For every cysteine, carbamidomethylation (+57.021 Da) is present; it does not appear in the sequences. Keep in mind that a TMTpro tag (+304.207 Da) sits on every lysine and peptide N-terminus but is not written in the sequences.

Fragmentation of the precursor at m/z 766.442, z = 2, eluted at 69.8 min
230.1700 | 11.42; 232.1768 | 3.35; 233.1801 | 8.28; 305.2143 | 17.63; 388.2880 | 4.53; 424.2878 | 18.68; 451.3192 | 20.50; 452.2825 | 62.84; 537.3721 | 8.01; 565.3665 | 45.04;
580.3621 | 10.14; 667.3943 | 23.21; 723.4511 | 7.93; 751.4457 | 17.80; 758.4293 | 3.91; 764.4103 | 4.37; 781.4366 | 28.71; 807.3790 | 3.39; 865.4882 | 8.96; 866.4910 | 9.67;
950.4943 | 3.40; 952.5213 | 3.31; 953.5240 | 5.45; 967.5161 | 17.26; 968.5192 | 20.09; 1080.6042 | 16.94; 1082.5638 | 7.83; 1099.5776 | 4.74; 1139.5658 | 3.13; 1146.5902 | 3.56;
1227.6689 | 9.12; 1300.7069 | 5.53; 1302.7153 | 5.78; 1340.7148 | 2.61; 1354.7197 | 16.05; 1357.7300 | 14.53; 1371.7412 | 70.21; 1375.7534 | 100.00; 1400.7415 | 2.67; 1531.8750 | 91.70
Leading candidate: FIWNSEK
Certainty: 99%
Mods: only the fixed ones; Molecular formula: C60[13C]14H112N12[15N]4O18; Calculated mass: 1530.8692 Da; Share of listed intensity explained: 60%; Cleavages seen: 6 of 6; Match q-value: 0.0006; Source protein: Sodium/potassium-transporting ATPase subunit beta-1 (Atp1b1, P07340); Observed mass: 1530.869 Da
Matched peaks: 1531.8750: p, 452.2825: b1, 565.3665: b2, 781.4366: y4, 667.3943: y3, 451.3192: y1, 968.5192: y5 M+1, 424.2878: a1, 751.4457: b3, 305.2143: intact tag, 967.5161: y5, 1080.6042: y6, 580.3621: y2, 866.4910: b4 M+1, 865.4882: b4, 537.3721: a2, 723.4511: a3, 764.4103: y4-NH3, 950.4943: y5-NH3, 952.5213: b5

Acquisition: The sample was taken from Rattus norvegicus. Sample details: material: hippocampus; time: aged (70 weeks old at start); tmt mix: ethanol gavage and water gavage rats; fraction: 19. Proteins were digested with trypsin. Mass spectrometer: Q Exactive HF.